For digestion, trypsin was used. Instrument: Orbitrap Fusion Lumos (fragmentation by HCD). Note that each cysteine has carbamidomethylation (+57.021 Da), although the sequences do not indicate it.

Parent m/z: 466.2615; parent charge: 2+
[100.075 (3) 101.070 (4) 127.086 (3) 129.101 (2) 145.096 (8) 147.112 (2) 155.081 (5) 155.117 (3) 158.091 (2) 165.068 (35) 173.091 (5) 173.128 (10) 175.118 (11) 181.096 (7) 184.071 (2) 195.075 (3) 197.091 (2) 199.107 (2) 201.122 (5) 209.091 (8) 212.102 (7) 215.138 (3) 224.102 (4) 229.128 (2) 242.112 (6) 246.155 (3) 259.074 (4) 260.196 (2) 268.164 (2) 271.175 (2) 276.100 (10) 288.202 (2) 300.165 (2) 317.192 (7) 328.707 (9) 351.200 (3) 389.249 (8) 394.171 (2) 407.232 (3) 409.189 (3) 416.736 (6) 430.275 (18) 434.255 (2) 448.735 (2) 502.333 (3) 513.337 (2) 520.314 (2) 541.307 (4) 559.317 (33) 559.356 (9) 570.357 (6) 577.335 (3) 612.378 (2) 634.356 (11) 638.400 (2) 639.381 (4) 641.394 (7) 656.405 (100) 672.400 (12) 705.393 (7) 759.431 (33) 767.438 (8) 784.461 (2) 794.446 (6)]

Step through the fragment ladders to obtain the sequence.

Precursor (2+) at m/z 466.2615: neutral mass 930.508 Da.

Start at 19.018 (water plus a proton) and follow the y series from the C-terminus:
y1 175.118: +156.100 = R
y2 246.155: +71.037 = A
y3 317.192: +71.037 = A
y4 430.275: +113.083 = L/I
y5 559.317: +129.042 = E
y6 672.400: +113.083 = L/I
y7 759.431: +87.031 = S
Step from the last y ion to MH+: 172.08 = possibly A + T

What the steps support is (172.08 Da)SLELAAR; they leave the rest open. Each L may be isoleucine.

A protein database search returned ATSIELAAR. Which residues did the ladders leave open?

The gap of 172.08 is AT, calculated 172.085.
Whole peptide: calculated 930.513 Da, measured 930.508.

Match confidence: 99%
Annotated peaks: 145.10: a2; 155.08: b2-H2O; 158.09: y1-NH3; 173.09: b2; 175.12: y1; 229.13: y2-NH3; 242.11: b3-H2O; 246.16: y2; 300.17: y3-NH3; 317.19: y3; 430.28: y4; 541.31: y5-H2O; 559.32: y5; 672.40: y6; 759.43: y7